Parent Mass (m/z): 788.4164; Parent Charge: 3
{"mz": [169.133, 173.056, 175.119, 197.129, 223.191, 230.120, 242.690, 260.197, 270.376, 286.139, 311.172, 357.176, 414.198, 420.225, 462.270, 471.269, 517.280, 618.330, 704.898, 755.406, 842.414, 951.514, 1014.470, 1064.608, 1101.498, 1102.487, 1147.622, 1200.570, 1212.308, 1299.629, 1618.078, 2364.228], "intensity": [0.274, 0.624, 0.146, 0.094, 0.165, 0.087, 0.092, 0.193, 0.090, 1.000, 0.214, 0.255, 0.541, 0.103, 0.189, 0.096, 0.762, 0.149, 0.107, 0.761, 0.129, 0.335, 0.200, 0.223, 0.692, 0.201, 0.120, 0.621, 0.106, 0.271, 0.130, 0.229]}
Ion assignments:
* 260.197 = y2 +IK
* 420.225 = y3 +C(+57.02)
* 517.280 = y4 +P
* 618.330 = y5 +T
* 842.414 = y7 +HS
* 1014.470 = y9 +GD
* 1101.498 = y10 +S
* 1200.570 = y11 +V
* 1299.629 = y12 +V
* 173.056 = b1 +(+43.01)-E
* 286.139 = b2 +L
* 357.176 = b3 +A
* 414.198 = b4 +G
* 755.406 = b7 +VKN
* 951.514 = b9 +PV
* 1064.608 = b10 +I
* 169.133 = PV-CO internal
* 197.129 = PV internal
* 311.172 = NPV internal
Assignment: (+43.01)-ELAGVKNPVIVVSGDHSTPC(+57.02)IK [0.90]
Elemental formula: C102H171N29O33S
Calculated monoisotopic mass: 2362.2315 Da
Bonds covered: 15 of 21
From protein: 2,3-bisphosphoglycerate-independent phosphoglycerate mutase (apgM, A0A060HI05)
Position in protein: 359-380
Measured neutral mass: 2362.227 Da
Order not shown by the fragments: V5-N7, P8-V9, G14-D15, H16-S17, I21-K22

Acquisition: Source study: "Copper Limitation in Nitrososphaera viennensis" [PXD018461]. The sample material stems from Nitrososphaera viennensis EN76. Recorded for this sample: strain: EN76; material: cells; treatment: copper limitation (TETA chelator); time: 13 days; extract: TRIzol protein extract. Digestion of the proteins employed trypsin. Recorded on Q Exactive Plus. Fragment m/z values are singly charged equivalents where a charge could be assigned, and as recorded otherwise.